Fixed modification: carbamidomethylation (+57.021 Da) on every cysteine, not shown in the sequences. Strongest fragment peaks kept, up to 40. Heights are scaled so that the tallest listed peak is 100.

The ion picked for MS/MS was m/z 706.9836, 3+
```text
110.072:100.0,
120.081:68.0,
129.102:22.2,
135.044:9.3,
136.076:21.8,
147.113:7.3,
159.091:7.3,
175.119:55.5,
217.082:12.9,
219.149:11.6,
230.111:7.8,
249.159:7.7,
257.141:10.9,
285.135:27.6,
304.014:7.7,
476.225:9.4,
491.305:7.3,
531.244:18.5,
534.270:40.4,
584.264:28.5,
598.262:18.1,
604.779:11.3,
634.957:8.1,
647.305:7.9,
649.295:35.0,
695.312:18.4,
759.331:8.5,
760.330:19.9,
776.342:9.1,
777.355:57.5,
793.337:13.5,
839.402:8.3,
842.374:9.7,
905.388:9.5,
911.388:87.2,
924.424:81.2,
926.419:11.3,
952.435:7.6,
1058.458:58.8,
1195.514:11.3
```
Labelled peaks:
* 175.119 = y1 +R
* 534.270 = y4 +MID
* 649.295 = y5 +D
* 777.355 = y6 +Q
* 924.424 = y7 +F
* 531.244 = y8^2 +H
* 604.779 = y9^2 +F
* 634.957 = y14^3
* 217.082 = b2 +TD
* 911.388 = b7
* 1058.458 = b8 +F
* 1195.514 = b9 +H
* 598.262 = b9^2
* 793.337 = b12^2 +FQD
* 760.330 = y6-NH3
* 257.141 = int(FH-CO)
* 285.135 = int(FH)
* 110.072 = immonium H
* 120.081 = immonium F
Suggested sequence: TDFFREDFHFQDMIDR
Certainty: near certain, 99%
Next best: none close
PTMs: none | Precursor mass error: +1.2 ppm | Protein's organism: Helicobacter cinaedi | Measured neutral mass: 2117.929 Da

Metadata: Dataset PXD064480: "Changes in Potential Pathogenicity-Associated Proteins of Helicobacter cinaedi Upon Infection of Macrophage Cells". The sample derives from Helicobacter cinaedi CCUG 18818 = ATCC BAA-847. The sample: strain: ATCC BAA-847. Peptides were generated by digestion with trypsin. Tandem mass spectra were obtained on Q Exactive HF.